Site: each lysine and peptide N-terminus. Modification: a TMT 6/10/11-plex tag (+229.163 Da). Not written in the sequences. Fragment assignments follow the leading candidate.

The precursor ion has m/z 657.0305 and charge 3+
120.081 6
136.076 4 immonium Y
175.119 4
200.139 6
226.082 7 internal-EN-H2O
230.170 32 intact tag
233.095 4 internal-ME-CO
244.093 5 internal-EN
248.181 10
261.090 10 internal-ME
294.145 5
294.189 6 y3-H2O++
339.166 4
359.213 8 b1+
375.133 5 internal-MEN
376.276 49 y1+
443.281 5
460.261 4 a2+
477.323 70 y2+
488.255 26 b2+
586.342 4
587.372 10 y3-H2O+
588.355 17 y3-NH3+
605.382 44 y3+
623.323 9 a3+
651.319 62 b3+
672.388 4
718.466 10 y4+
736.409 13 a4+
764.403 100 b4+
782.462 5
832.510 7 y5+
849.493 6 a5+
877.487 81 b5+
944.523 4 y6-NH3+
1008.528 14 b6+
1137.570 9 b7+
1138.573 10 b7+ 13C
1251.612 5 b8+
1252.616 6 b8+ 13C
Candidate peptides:
* EEYLLMENLQTK (very strong, 99%)
Mods: only the fixed ones
Error: +2.7 ppm
Matched intensity: 92%
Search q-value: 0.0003
Precursor neutral mass: 1968.070 Da

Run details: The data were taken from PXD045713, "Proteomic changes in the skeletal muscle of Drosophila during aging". The sample is from Drosophila melanogaster. Conditions of this sample: run type: fraction series; strain: w1118; material: thorax (skeletal muscle), male; mixed conditions: age 1 week and 8 weeks; fraction: 15. Digestion was done with trypsin. Mass spectrometer Orbitrap Fusion, fragmentation HCD.